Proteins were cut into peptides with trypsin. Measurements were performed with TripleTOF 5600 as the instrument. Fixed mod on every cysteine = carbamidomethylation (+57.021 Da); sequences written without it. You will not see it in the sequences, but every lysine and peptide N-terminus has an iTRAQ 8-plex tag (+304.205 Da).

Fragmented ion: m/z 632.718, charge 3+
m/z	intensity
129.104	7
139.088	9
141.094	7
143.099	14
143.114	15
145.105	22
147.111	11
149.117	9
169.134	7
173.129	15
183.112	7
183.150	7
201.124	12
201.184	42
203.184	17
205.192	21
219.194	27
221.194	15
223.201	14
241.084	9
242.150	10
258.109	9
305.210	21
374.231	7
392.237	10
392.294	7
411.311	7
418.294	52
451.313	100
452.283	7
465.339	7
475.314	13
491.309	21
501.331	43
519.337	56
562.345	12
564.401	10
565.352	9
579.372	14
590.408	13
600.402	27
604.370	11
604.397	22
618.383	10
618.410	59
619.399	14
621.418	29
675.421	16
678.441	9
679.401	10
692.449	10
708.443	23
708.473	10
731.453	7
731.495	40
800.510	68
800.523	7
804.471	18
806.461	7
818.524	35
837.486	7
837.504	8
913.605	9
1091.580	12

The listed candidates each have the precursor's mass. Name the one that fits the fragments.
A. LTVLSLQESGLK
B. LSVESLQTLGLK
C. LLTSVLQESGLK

Choice A, LTVLSLQESGLK. The b and y ions that match come to 10 for A, 5 for B and 7 for C.

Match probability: 99%
Assignments: internal TV-CO (173.13), internal TV-H2O (183.11), internal TV (201.12), internal LQ (242.15), internal QE (258.11), cleaved tag (305.21), b1 (418.29), y1 (451.31), b2-H2O (501.33), b2 (519.34), y2 (564.40), a3 (590.41), b3-H2O (600.40), y3-NH3 (604.40), b3 (618.41), y3 (621.42), y4 (708.44), b4 (731.50), b5-H2O (800.52), b5 (818.52), y5 (837.50), b6-H2O (913.61)